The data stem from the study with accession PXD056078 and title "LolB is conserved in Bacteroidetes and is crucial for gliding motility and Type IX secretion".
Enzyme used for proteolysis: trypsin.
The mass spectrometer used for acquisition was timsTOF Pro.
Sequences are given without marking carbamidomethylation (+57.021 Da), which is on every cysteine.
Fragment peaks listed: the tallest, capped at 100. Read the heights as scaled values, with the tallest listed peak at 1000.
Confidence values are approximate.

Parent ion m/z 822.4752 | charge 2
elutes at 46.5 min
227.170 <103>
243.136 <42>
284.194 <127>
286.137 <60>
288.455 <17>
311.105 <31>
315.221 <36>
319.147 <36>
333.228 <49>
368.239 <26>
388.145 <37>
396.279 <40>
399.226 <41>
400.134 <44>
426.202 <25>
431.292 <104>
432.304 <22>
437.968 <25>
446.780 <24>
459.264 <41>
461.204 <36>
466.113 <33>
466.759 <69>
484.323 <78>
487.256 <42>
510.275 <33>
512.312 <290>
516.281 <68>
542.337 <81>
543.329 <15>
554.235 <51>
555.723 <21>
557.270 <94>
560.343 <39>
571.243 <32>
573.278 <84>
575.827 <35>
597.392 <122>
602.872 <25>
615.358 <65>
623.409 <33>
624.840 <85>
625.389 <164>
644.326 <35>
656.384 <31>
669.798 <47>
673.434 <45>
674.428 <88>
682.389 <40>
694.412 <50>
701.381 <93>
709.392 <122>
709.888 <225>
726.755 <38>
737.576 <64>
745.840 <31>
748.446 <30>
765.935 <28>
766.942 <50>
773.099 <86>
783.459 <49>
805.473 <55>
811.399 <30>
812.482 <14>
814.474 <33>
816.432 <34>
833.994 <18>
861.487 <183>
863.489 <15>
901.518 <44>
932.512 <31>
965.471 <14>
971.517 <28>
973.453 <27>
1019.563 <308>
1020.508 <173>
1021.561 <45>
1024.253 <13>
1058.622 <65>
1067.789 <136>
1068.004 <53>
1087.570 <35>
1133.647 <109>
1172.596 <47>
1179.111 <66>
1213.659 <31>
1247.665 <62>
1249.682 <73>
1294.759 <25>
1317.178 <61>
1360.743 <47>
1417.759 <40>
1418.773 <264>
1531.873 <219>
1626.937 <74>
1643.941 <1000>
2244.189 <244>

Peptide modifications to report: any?
The answer is no.

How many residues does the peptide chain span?
Residue count: 16.

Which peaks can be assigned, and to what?
ion	m/z
y4	431.292
y5 +E	560.343
y6 +L	673.434
y8 +GM	861.487
y9 +A	932.512
y9 2+	466.759
y10 +S	1019.563
y10 2+	510.275
y12 +DI	1247.665
y13 +L	1360.743
y14 +G	1417.759
y14 2+	709.392
y15 2+ +I	765.935
b3 +IIG	284.194
b5 +LD	512.312
b6 +I	625.389
b8 +SA	783.459
b10 +GM	971.517
b12 +LE	1213.659
y5-H2O	542.337
b7-H2O	694.412
a6	597.392
parent	1643.941
internal GLD	286.137
internal IGLD	399.226

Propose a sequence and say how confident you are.
1) IIGLDISAGMLEVGKK (confidence 0.99)

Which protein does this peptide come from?
Demethylmenaquinone methyltransferase (menG, A0A1M5GM39), residues 83 to 98.

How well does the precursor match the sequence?
Referenced to the computed m/z of 822.4737, the error is +1.9 ppm.

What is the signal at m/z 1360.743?
The peak at m/z 1360.743 is the ion y13, which here means the last 13 residues (LDISAGMLEVGKK), charge 1+.